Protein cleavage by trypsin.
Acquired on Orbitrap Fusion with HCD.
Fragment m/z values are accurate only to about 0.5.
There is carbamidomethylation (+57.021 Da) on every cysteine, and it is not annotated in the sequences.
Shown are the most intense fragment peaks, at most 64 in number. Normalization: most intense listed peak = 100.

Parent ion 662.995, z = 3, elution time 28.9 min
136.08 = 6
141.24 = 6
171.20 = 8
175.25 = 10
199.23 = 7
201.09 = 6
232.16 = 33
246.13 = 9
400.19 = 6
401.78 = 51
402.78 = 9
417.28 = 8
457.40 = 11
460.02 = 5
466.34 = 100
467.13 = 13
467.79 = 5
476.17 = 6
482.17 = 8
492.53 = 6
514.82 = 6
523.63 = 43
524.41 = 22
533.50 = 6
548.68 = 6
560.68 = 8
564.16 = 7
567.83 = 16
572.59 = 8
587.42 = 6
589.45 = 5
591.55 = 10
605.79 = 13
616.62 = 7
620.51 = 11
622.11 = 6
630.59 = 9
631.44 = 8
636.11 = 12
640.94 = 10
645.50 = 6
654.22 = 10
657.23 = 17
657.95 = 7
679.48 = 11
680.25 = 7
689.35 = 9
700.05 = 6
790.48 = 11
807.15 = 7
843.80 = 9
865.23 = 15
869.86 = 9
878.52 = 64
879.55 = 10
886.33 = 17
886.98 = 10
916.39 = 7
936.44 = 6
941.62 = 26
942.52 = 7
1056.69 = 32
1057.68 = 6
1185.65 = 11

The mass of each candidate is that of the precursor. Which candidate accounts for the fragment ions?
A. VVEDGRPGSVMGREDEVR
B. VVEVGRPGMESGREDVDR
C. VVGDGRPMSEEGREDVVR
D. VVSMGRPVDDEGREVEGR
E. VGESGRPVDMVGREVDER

Option D. Matching b and y ions: 6 for A, 3 for B, 4 for C, 17 for D and 5 for E.

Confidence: 0.99
Interpreted peaks: 466.34 [y8 2+], 878.52 [b16 2+], 401.78 [y7 2+], 523.63 [y9 2+], 232.16 [y2], 1056.69 [b10], 941.62 [b9], 657.23 [precursor-H2O 3+], 1185.65 [b11], 679.48 [y12 2+], 175.25 [y1], 171.20 [a2], 417.28 [b4], 942.52 [b9 isotope], 199.23 [b2], 514.82 [y9-H2O 2+], 1057.68 [b10 isotope], 700.05 [b13 2+], 589.45 [y5]